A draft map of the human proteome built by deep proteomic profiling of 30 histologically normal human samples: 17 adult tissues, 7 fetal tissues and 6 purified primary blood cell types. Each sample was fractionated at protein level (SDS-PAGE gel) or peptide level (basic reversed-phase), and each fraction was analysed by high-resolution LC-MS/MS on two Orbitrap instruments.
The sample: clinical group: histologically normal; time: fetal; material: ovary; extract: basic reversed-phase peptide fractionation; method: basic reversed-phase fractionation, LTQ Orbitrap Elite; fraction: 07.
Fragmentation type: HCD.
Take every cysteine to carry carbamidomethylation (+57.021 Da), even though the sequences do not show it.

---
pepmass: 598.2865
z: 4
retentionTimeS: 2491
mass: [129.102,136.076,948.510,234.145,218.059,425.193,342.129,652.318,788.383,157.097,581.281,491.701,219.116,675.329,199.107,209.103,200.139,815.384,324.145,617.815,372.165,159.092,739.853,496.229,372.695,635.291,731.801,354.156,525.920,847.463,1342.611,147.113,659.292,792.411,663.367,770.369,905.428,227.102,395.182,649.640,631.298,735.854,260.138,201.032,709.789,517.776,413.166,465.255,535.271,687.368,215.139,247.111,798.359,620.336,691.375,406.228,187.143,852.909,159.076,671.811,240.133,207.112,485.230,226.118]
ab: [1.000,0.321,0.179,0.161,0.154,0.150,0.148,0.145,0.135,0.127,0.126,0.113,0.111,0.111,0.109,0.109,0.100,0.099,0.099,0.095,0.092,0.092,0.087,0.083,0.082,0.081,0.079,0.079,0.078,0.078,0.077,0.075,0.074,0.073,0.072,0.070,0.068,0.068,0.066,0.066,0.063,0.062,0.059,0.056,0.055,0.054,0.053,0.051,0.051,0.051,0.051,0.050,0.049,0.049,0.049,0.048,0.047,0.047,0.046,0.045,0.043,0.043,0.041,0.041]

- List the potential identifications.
  - [Carbamyl]-LTWHAYPEDAENKEKETAKS: confident

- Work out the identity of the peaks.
  a1+ = 129.102; immonium Y = 136.076; b1+ = 157.097; immonium W = 159.092; internal PE-CO = 199.107; internal AK = 200.139; internal HA = 209.103; internal PE = 227.102; y2+ = 234.145; b2-H2O+ = 240.133; internal WH = 324.145; internal PED = 342.129; internal HAY = 372.165; internal WHA = 395.182; y4+ = 406.228; internal PEDA = 413.166; internal TWH = 425.193; internal TWHA = 496.229; y9++ = 517.776; y14+++ = 525.920; y5+ = 535.271; b4+ = 581.281; y11++ = 617.815; y17+++ = 649.640; b5+ = 652.318; y6+ = 663.367; y12++ = 675.329; y13++ = 739.853; y14++ = 788.383; y7+ = 792.411; b6+ = 815.384; y16++ = 905.428

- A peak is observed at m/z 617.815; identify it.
  What appears at m/z 617.815 is y11++, namely the last 11 residues (AENKEKETAKS), charge 2+.

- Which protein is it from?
  Chromobox protein homolog 5 (CBX5, P45973), residues 172 to 191.